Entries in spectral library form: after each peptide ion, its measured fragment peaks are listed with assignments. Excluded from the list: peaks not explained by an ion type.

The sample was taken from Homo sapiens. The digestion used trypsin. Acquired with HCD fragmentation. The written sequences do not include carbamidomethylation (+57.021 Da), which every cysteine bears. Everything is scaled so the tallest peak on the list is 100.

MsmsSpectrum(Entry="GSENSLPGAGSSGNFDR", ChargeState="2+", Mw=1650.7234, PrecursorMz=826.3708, data={
    120.081: (2, "imm. F"),
    145.061: (2, "b2"),
    175.119: (9, "y1"),
    199.072: (2, "int SE-H2O"),
    202.082: (3, "int NS"),
    217.082: (3, "int SE"),
    226.083: (2, "int EN-H2O"),
    244.093: (3, "int EN"),
    256.093: (3, "b3-H2O"),
    274.104: (2, "b3"),
    297.156: (2, "int NSL-H2O"),
    313.115: (5, "int SEN-H2O"),
    315.167: (2, "int NSL"),
    331.124: (3, "int SEN"),
    370.136: (1, "b4-H2O"),
    388.147: (2, "b4"),
    437.214: (1, "y3"),
    457.168: (5, "b5-H2O"),
    475.179: (4, "b5"),
    532.743: (5, "y11(2+)"),
    570.254: (3, "b6-H2O"),
    571.237: (2, "b6-NH3"),
    608.280: (2, "y5"),
    695.310: (3, "y6"),
    782.345: (3, "y7"),
    839.366: (10, "y8"),
    910.396: (3, "y9"),
    967.424: (8, "y10"),
    1046.467: (6, "y11-H2O"),
    1047.456: (6, "y11-NH3"),
    1064.476: (100, "y11"),
    1177.560: (5, "y12"),
    1264.592: (5, "y13")
})
Confidence: high

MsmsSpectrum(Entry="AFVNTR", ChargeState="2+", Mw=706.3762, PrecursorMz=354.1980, data={
    120.082: (62, "imm. F"),
    175.120: (7, "y1"),
    191.120: (55, "a2"),
    214.121: (1, "int VN"),
    219.115: (16, "b2"),
    259.141: (6, "y2-NH3"),
    276.168: (5, "y2"),
    373.184: (8, "y3-NH3"),
    390.212: (37, "y3"),
    472.258: (4, "y4-NH3"),
    489.282: (100, "y4"),
    636.353: (11, "y5")
})
Confidence: high